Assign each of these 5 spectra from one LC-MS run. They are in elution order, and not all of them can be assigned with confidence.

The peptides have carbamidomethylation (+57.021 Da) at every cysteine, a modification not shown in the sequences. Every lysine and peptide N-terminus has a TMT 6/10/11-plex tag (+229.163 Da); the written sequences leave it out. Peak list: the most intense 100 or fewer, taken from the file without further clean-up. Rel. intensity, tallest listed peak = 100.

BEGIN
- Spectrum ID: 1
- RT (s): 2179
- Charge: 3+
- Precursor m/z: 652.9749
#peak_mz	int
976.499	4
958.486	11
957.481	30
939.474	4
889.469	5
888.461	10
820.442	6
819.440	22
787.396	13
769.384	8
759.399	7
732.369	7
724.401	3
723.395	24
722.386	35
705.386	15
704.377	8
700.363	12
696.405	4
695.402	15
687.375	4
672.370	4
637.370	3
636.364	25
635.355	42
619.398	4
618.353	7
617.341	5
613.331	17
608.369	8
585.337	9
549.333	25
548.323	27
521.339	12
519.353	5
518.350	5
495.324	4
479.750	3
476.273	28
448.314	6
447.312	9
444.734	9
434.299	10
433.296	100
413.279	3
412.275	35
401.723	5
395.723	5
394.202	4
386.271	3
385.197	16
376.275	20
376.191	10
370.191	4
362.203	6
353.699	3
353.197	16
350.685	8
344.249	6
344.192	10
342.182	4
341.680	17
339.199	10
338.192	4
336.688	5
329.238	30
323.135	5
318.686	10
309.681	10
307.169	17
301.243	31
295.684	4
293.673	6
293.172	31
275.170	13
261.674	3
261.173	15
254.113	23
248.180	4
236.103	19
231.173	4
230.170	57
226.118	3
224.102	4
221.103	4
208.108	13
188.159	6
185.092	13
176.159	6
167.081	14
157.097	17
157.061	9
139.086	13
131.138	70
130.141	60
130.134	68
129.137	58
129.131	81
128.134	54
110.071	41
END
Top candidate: VM[Oxidation]HSSPSS[Phospho]PSSDGK (probable, 95%)
Precursor error: -1.9 ppm; Observed mass: 1955.903 Da
Peak annotations: 433.296 y2, 129.131 reporter, 131.138 reporter, 130.134 reporter, 130.141 reporter, 129.137 reporter, 230.170 tag ion, 128.134 reporter, 635.355 y4, 110.071 Imm-H, 412.275 b2-64, 722.386 y5, 301.243 a1, 329.238 b1, 476.273 b2, 548.323 y3, 636.364 b4-64, 549.333 b3-64, 723.395 b5-64, 819.440 y6, 376.275 y1, 341.680 b4-18(2+), 157.097 internal SP-28, 307.169 b3(2+), 613.331 b3, 385.197 b5-18(2+), 167.081 internal SP-18, 185.092 internal SP, 787.396 b5, 700.363 b4, 888.461 y7-98, 434.299 y2 M+1, 444.734 y7-98(2+), 585.337 a3, 769.384 b5-18, 350.685 b4(2+), 704.377 y5-18, 759.399 a5, 820.442 y6 M+1, 889.469 y7-98 M+1, 617.341 y4-18, 394.202 b5(2+), 342.182 b4-18(2+) M+1, 231.173 tag ion M+1, 672.370 a4, 724.401 b5-64 M+1, 637.370 b4-64 M+1, 413.279 b2-64 M+1

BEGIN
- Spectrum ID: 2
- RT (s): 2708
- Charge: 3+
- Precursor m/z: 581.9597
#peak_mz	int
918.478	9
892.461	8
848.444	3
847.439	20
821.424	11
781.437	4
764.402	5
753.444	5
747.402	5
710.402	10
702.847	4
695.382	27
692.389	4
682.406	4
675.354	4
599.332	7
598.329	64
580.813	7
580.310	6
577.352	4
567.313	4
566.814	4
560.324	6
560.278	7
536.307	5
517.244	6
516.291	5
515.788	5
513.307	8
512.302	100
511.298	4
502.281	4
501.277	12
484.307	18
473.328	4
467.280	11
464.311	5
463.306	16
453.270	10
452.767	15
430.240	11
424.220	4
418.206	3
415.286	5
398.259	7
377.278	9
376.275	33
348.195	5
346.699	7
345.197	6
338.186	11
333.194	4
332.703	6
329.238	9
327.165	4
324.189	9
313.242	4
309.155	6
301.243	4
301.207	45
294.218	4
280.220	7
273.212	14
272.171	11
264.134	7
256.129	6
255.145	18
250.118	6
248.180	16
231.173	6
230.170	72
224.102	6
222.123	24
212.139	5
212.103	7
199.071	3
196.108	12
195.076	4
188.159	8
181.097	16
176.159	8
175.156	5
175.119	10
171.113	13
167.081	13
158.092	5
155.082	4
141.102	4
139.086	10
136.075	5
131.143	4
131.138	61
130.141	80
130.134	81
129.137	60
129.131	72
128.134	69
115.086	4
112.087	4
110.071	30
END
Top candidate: APNPTATS[Phospho]PPASAPR (probable, 95%)
Precursor error: +1.0 ppm; Observed mass: 1742.857 Da
Peak annotations: 512.302 b3, 130.134 reporter, 130.141 reporter, 230.170 tag ion, 129.131 reporter, 128.134 reporter, 598.329 y6, 131.138 reporter, 129.137 reporter, 301.207 b1, 695.382 y7, 255.145 y2-17, 484.307 a3, 273.212 a1, 501.277 y5, 430.240 y4, 272.171 y2, 175.119 y1, 710.402 b5, 513.307 b3 M+1, 599.332 y6 M+1, 398.259 b2, 231.173 tag ion M+1, 309.155 internal PNP, 256.129 internal PAS, 158.092 y1-17, 348.195 y7(2+), 753.444 a6, 692.389 b5-18, 112.087 Imm-R-17, 781.437 b6, 682.406 a5, 424.220 internal PPASA, 502.281 y5 M+1, 131.143 reporter, 327.165 internal PASA

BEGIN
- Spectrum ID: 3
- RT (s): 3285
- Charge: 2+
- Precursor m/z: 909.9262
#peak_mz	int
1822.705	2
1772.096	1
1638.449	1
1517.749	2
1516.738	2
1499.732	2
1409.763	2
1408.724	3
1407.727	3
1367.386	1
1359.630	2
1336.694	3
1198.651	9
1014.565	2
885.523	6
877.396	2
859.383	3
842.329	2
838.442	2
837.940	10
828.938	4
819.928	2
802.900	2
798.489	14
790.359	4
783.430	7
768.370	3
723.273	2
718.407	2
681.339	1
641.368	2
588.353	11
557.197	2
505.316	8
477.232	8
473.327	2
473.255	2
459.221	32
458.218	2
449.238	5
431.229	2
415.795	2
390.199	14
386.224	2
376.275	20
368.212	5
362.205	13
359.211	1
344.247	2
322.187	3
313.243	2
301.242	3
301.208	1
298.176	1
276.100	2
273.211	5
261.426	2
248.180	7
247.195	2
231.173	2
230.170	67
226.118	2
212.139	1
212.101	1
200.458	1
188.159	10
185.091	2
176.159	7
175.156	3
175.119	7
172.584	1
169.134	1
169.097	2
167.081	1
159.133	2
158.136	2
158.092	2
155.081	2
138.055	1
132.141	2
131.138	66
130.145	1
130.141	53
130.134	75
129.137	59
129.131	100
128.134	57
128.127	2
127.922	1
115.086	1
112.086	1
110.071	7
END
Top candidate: CSPSES[Phospho]PLM[Oxidation]EK (probable, 85%) / CS[Phospho]PSESPLM[Oxidation]EK (outside chance, 15%)
Precursor error: +1.8 ppm; Observed mass: 1817.838 Da
Peak annotations, assuming the first: 129.131 reporter, 130.134 reporter, 230.170 tag ion, 131.138 reporter, 129.137 reporter, 128.134 reporter, 130.141 reporter, 459.221 b2-18, 376.275 y1, 390.199 b1, 798.489 y5-64, 362.205 a1, 588.353 y3-64, 477.232 b2, 505.316 y2, 449.238 a2, 790.359 b5, 859.383 b6-98, 128.127 reporter, 132.141 reporter M+1, 231.173 tag ion M+1, 130.145 reporter

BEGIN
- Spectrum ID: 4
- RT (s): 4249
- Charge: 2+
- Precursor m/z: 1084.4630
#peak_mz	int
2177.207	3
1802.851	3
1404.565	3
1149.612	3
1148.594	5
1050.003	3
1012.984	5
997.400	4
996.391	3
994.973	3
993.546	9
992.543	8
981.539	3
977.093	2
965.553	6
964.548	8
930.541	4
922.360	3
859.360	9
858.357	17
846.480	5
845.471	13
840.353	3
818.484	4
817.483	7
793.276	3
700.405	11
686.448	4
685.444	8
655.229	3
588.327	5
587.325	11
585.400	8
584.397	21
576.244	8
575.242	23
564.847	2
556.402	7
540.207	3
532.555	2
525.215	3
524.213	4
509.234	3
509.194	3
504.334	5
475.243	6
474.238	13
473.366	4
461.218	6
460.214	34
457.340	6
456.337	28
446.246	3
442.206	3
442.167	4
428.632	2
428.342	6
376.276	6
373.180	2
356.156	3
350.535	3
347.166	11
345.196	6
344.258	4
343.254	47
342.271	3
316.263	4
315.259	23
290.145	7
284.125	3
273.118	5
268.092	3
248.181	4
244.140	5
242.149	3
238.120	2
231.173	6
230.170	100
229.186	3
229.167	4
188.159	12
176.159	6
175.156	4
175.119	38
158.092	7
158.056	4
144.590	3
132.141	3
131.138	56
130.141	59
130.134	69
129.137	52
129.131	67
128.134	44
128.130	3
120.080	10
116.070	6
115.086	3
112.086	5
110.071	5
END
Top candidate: LLQTCFSS[Phospho]PADDSM[Oxidation]DR (favoured, 80%) / LLQTCFS[Phospho]SPADDSM[Oxidation]DR (outside chance, 20%)
Observed mass: 2166.911 Da
Peak annotations, assuming the first: 230.170 tag ion, 130.134 reporter, 129.131 reporter, 130.141 reporter, 131.138 reporter, 129.137 reporter, 343.254 b1, 128.134 reporter, 175.119 y1, 460.214 y4-64, 456.337 b2, 315.259 a1, 575.242 y5-64, 584.397 b3, 858.357 y8-64, 845.471 b5, 120.080 Imm-F, 859.360 y8-64 M+1, 993.546 b6 M+1, 685.444 b4, 576.244 y5-64 M+1, 585.400 b3 M+1, 992.543 b6, 964.548 a6, 817.483 a5, 158.092 y1-17, 290.145 y2, 556.402 a3, 461.218 y4-64 M+1, 231.173 tag ion M+1, 965.553 a6 M+1, 428.342 a2, 457.340 b2 M+1, 273.118 y2-17, 112.086 Imm-R-17, 846.480 b5 M+1, 1148.594 b8-98, 686.448 b4 M+1, 524.213 y4, 316.263 a1 M+1, 818.484 a5 M+1, 344.258 b1 M+1, 284.125 internal PAD, 922.360 y8, 525.215 y4 M+1, 132.141 reporter M+1, 128.130 reporter, 373.180 y3-64

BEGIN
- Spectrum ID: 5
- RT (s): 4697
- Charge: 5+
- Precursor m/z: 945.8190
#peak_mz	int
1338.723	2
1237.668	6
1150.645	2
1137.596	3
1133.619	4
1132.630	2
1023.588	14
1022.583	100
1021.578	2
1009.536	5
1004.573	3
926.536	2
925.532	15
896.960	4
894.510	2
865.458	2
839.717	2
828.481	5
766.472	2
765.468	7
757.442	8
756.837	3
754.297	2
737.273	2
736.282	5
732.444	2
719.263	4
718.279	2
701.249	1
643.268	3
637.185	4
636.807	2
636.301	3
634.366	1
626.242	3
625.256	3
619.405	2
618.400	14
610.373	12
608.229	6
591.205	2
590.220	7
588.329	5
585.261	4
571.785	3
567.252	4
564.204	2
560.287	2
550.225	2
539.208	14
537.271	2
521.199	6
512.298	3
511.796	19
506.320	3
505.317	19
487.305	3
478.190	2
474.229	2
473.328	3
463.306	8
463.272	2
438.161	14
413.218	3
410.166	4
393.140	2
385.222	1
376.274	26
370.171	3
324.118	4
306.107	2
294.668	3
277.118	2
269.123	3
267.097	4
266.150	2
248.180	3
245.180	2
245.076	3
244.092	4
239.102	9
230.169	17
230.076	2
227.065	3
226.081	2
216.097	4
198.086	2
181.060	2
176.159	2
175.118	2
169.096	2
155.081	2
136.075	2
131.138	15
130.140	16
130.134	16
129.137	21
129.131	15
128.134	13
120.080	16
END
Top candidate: RSDVQEES[Phospho]EGS[Phospho]DTDDNKDSAAFEDNEVQDEFLEK (outside chance, 30%) / RSDVQEES[Phospho]EGSDTDDNKDS[Phospho]AAFEDNEVQDEFLEK (outside chance, 30%) / RSDVQEES[Phospho]EGSDT[Phospho]DDNKDSAAFEDNEVQDEFLEK (outside chance, 25%) / another sequence or form (outside chance, 15%)
Observed mass: 4724.059 Da
Peak annotations, assuming the first: 376.274 y1, 129.137 reporter, 505.317 y2, 230.169 tag ion, 130.134 reporter, 120.080 Imm-F, 130.140 reporter, 129.131 reporter, 131.138 reporter, 618.400 y3, 128.134 reporter, 765.468 y4, 1009.536 y6, 588.329 b3, 294.668 b3(2+), 1137.596 y7, 571.785 b8-98(2+), 487.305 y2-18, 506.320 y2 M+1, 636.301 b9-98(2+), 619.405 y3 M+1, 894.510 y5, 766.472 y4 M+1, 537.271 b7(2+), 636.807 b9-98(2+) M+1

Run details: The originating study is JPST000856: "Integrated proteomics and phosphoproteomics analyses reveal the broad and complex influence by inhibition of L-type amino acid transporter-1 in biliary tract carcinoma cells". Species sampled: Homo sapiens. Recorded for this sample: strain: KKU-100; material: biliary tract cancer cells; extract: IMAC phosphopeptide enrichment. The digest was prepared with trypsin. For these measurements the instrument was Q Exactive.